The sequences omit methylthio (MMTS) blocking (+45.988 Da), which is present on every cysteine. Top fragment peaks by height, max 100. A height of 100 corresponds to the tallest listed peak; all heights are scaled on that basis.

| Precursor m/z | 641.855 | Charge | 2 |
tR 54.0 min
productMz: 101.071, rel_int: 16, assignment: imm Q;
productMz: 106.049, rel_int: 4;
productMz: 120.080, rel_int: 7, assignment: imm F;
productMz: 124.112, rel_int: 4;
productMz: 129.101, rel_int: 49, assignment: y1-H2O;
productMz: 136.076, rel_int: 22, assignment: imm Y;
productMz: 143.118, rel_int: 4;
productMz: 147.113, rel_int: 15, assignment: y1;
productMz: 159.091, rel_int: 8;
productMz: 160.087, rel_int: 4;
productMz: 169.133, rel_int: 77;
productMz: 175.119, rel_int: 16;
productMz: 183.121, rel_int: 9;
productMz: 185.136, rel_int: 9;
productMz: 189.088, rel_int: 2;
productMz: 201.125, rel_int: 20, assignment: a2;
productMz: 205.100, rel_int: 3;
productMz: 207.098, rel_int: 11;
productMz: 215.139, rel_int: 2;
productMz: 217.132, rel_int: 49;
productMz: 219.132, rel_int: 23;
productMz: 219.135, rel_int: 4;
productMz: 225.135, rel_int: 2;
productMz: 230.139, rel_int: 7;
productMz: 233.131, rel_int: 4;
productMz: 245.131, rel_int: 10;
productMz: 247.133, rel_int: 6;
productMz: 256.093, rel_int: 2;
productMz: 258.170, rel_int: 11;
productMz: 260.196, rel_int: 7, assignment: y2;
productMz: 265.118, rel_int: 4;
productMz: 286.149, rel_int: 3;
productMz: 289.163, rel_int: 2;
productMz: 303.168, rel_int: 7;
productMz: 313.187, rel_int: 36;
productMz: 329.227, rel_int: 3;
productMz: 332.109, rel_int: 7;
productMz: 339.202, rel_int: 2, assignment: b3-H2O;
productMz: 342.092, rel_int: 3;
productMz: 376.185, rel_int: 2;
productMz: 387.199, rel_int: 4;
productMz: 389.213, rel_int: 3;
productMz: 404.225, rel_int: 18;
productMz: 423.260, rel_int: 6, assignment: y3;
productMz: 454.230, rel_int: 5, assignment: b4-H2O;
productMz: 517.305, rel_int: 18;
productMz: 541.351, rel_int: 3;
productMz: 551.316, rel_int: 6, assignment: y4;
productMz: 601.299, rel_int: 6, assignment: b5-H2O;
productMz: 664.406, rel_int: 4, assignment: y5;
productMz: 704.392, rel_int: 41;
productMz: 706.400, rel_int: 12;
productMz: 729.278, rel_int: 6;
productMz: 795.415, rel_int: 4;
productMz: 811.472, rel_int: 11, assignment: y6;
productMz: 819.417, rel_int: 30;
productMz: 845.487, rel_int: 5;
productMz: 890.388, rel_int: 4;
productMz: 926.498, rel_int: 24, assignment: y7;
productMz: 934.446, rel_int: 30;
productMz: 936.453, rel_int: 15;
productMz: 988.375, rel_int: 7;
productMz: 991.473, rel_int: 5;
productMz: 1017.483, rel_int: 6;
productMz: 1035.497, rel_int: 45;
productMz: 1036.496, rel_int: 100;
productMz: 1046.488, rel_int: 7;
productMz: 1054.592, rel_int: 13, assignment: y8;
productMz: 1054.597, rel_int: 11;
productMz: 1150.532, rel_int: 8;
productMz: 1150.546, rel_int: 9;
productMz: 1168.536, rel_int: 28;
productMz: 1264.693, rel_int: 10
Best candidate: EVKDFIQYLK (near certain)
Chemical formula: C61H95N13O17; Share of listed intensity explained: 22%; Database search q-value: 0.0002; Precursor neutral mass: 1281.695 Da

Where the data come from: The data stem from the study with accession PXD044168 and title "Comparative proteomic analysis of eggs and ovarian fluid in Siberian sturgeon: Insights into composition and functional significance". The biological source of the sample is Acipenser baerii. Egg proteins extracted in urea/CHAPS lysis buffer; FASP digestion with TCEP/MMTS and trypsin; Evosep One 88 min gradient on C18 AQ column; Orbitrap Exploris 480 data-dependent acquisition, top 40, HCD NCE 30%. The digestion used trypsin. For these measurements the instrument was Orbitrap Exploris 480.